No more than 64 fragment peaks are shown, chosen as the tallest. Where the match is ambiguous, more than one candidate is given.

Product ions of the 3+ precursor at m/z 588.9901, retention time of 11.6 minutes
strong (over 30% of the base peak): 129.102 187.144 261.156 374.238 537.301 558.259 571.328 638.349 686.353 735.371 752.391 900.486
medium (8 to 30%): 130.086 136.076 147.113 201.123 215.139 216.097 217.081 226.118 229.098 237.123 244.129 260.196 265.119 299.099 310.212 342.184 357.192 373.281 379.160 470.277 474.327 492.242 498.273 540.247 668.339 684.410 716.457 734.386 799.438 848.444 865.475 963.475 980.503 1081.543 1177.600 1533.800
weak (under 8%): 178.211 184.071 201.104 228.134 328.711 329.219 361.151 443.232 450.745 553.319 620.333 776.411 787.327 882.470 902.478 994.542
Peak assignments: 147.113 is y1; 261.156 is y2; 374.238 is y3; 537.301 is y4; 638.349 is y5; 752.391 is y6; 865.475 is y7; 980.503 is y8; 1081.543 is y9; 215.139 is b2; 571.328 is b5; 684.410 is b6; 900.486 is b8; 450.745 is b8 2+; 129.102 is y1-H2O; 130.086 is y1-NH3; 244.129 is y2-NH3; 620.333 is y5-H2O; 734.386 is y6-H2O; 735.371 is y6-NH3; 848.444 is y7-NH3; 963.475 is y8-NH3; 1177.600 is y10-NH3; 1533.800 is y13-NH3; 553.319 is b5-H2O; 882.470 is b8-H2O; 187.144 is a2; 201.104 is PM-CO internal; 216.097 is NT internal; 217.081 is TD internal; 228.134 is LN internal; 229.098 is PM internal; 237.123 is TY-CO internal; 265.119 is TY internal; 342.184 is PML internal; 357.192 is KPM internal; 361.151 is NTY-H2O internal; 379.160 is NTY internal; 443.232 is PMLT internal; 470.277 is IKPM internal; 492.242 is LNTY internal; 558.259 is PMLTD internal; 136.076 is Imm-Y
ID: TIKPMLTDLNTYLNK - 0.99
PTMs: none
Formula: C79H133N19O24S
Matched intensity: 80%
Cleavages seen: 11 of 14
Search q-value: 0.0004
Order not shown by the fragments: T1-I2, K3-M5

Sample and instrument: Sample conditions: material: cells. Proteolysis: trypsin. Instrument = Orbitrap Fusion Lumos.